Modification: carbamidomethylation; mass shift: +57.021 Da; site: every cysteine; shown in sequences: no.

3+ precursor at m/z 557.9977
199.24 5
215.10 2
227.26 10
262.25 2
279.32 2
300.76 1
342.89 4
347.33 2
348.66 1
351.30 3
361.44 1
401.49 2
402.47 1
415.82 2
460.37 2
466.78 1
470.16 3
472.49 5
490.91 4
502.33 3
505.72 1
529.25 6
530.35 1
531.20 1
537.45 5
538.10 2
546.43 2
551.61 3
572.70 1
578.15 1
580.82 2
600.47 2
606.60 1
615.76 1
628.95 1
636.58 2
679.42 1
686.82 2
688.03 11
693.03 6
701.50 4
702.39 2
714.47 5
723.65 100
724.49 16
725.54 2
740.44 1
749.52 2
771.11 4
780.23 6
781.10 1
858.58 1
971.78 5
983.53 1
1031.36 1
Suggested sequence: ILAGDKPYITAQILR [99%]
Modifications: none; Chemical formula: C77H130N20O21; Mass error: -0.4 ppm; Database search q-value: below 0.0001; Protein match: Alpha-actinin, sarcomeric (CGI_10003110, K1RH58); Order taken from the database: G4-D5, K6-I9, A11-Q12, L14-R15
Assignments: 600.47: y(5) | 701.50: y(6) | 351.30: y(6) 2+ | 688.03: y(12) 2+ | 723.65: y(13) 2+ | 780.23: y(14) 2+ | 227.26: b(2) | 470.16: b(5) | 971.78: b(9) | 636.58: b(12) 2+ | 693.03: b(13) 2+ | 714.47: y(13)-H2O 2+ | 771.11: y(14)-H2O 2+ | 199.24: a(2) | 702.39: y(6) iso1

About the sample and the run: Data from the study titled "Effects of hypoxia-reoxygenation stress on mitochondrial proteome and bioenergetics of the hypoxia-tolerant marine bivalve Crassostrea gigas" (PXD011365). The sample was prepared from Magallana gigas. Conditions of this sample: material: gill mitochondria; extract: phosphoprotein-enriched mitochondrial proteins. Protease: trypsin. The fragment scans are low resolution (about ±0.5 m/z).